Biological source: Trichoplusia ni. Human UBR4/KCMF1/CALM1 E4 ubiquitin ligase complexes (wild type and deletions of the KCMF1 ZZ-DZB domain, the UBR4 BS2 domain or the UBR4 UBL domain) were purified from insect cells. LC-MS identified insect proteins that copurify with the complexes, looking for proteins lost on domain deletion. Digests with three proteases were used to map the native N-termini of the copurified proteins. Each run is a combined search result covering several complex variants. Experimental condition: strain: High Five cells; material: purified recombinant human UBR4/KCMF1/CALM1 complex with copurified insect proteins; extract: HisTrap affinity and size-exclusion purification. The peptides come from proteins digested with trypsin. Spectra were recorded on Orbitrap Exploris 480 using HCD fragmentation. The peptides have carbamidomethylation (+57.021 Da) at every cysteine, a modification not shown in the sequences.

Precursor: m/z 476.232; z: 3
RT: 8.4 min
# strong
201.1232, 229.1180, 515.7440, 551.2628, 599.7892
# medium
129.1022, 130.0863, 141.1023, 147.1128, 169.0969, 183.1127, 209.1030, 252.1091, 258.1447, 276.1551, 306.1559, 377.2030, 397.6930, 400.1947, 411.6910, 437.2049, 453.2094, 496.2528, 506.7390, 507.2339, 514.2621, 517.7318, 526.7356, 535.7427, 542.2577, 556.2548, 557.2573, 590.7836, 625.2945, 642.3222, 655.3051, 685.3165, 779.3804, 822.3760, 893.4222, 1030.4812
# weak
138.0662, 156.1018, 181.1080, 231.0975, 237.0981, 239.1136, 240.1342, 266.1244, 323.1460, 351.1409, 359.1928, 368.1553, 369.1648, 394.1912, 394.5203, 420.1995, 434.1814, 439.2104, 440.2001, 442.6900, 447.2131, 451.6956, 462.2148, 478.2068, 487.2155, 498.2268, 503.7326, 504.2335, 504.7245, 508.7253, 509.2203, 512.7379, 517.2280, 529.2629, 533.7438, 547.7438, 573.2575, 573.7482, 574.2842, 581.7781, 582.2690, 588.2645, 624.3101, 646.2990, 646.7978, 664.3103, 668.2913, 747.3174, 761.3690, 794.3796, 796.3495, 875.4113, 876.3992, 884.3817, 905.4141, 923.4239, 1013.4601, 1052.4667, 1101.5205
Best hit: VEPAHNHQHTEK
Confidence: confident, 99%
Other contenders: none
Modified residues: none
Chemical formula: C60H91N21O20
Theoretical neutral mass: 1425.6749 Da
Protein match: La-related protein 1-like (LOC113508673, A0A7E5X2W4)
Neutral mass: 1425.674 Da
Order taken from the database: none
Peak annotations: y(1)-18 at 129.1022 | y(1)-17 at 130.0863 | PA-28 internal at 141.1023 | y(1) at 147.1128 | PA internal at 169.0969 | AH-28 internal at 181.1080 | a(2) at 201.1232 | AH internal at 209.1030 | b(2) at 229.1180 | TE internal at 231.0975 | HT internal at 239.1136 | HN internal at 252.1091 | y(2)-18 at 258.1447 | HQ internal at 266.1244 | y(2) at 276.1551 | PAH internal at 306.1559 | AHN internal at 323.1460 | y(3)-18 at 359.1928 | HTE internal at 368.1553 | y(3) at 377.2030 | y(10)^3 at 400.1947 | PAHN internal at 420.1995 | y(7)^2 at 447.2131 | y(4)-18 at 496.2528 | HQHT internal at 504.2335 | y(8)-18^2 at 506.7390 | y(8)-17^2 at 507.2339 | y(4) at 514.2621 | y(8)^2 at 515.7440 | b(9)-17^2 at 517.2280 | y(9)-18^2 at 542.2577 | y(9)^2 at 551.2628 | PAHNH internal at 557.2573 | y(10)-18^2 at 590.7836 | y(10)^2 at 599.7892 | y(5)-18 at 624.3101 | y(5)-17 at 625.2945 | y(5) at 642.3222 | y(11)-18^2 at 655.3051 | y(11)^2 at 664.3103 | PAHNHQ internal at 685.3165 | y(6)-18 at 761.3690 | y(6) at 779.3804 | y(7)-18 at 875.4113 | y(7)-17 at 876.3992 | y(7) at 893.4222 | y(8)-17 at 1013.4601 | y(8) at 1030.4812 | y(9) at 1101.5205